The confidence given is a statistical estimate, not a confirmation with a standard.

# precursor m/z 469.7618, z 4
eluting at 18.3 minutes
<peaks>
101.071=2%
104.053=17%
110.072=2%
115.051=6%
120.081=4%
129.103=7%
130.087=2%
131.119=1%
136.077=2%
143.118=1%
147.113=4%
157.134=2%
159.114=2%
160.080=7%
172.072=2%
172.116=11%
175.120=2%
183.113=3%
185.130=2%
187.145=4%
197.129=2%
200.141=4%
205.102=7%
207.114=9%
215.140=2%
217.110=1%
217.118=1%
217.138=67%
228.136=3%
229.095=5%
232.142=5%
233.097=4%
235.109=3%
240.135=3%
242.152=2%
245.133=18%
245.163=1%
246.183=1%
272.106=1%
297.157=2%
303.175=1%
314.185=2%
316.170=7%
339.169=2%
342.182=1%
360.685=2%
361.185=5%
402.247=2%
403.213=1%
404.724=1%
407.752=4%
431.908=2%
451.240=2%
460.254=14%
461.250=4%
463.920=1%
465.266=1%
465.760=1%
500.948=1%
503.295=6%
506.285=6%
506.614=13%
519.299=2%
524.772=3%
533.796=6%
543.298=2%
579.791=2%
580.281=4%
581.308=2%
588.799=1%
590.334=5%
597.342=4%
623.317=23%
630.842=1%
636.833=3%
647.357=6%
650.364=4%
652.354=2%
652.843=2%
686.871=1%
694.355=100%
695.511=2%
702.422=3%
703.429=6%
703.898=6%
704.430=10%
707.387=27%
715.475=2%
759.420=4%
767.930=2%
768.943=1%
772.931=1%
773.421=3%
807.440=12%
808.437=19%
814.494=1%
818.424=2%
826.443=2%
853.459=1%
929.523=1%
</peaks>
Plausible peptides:
1) GGNIQLNLHDGRNQIVK (highly likely, 90%)
Mods: none; Formula: C79H134N28O25; Explained intensity: 12%; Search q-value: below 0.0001; Protein: Small ribosomal subunit protein eS4 (rps4e, P62428); Residues: 133-149; Order not shown by the fragments: G11-I15
Matched peaks: 129.103: y1-H2O | 647.357: y11^2 | 533.796: y9^2 | 115.051: b2 | 703.898: y12^2 | 229.095: b3 | 590.334: y10^2 | 147.113: y1 | 759.420: y13-NH3^2 | 407.752: y7^2 | 431.908: y11^3 | 314.185: a4 | 767.930: y13^2 | 110.072: imm. H | 130.087: y1-NH3 | 101.071: imm. Q | 246.183: y2 | 342.182: b4 | 465.266: y8^2 | 814.494: y7 | 929.523: y8
Probably mixed in: MTGFTVQR (2+), giving 175.120: y1 | 233.097: b2 | 402.247: y3 | 503.295: y4 | 650.364: y5 | 707.387: y6 | 808.437: y7

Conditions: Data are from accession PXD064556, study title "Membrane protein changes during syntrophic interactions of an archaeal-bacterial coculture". Species in the dataset: Nitratidesulfovibrio vulgaris str. Hildenborough and Methanococcus maripaludis S2. Sample details: material: whole cells; medium: CCMA medium, anaerobic, 37 °C; time: stationary phase. The digesting enzyme was trypsin. The spectra come from Orbitrap Exploris 480, and fragmentation was by HCD.